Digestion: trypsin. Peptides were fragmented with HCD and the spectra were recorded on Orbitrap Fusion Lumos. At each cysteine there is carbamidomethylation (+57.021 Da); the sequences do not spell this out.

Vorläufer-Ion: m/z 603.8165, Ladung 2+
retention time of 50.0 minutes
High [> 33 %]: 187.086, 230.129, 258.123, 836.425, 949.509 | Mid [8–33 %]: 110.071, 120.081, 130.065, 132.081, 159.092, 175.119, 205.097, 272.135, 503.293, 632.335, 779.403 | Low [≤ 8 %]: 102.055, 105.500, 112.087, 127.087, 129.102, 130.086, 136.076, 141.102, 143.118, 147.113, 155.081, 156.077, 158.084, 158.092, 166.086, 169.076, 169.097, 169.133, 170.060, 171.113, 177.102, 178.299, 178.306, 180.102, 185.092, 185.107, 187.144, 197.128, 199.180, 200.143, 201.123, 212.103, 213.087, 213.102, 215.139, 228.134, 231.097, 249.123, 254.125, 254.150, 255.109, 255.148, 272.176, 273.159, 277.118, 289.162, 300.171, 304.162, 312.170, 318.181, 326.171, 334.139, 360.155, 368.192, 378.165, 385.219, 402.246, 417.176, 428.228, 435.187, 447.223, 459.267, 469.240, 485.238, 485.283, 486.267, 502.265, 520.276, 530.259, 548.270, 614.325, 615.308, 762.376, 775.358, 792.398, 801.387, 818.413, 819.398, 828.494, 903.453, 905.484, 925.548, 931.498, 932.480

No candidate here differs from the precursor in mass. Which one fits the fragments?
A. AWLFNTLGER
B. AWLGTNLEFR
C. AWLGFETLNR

C

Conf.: 0.99
Peak assignments:
y7 836.425
y8 949.509
b2 258.123
a2 230.129
y4 503.293
y1 175.119
immonium F 120.081
immonium W 159.092
y5 632.335
y6 779.403
y2-NH3 272.135
int GF 205.097
y7-NH3 819.398
y3 402.246
int GFET 435.187
int GF-CO 177.102
int WL-CO 272.176
int GFE 334.139
y5-H2O 614.325
y2 289.162
y3-NH3 385.219
y7-H2O 818.413
y1-NH3 158.092
int ET-H2O 213.087
int FE 277.118
y4-NH3 486.267
y8-H2O 931.498
int TL 215.139
y8-NH3 932.480
int TL-CO 187.144
int TL-H2O 197.128
int FET 378.165
int LG 171.113
immonium R-NH3 112.087
int LGF 318.181
int FE-CO 249.123
int FET-H2O 360.155
y5-NH3 615.308
int ET 231.097
int LN 228.134
y4-H2O 485.283
immonium E 102.055
b4 428.228
int LG-CO 143.118
int WL 300.171
y6-NH3 762.376
int LGFE 447.223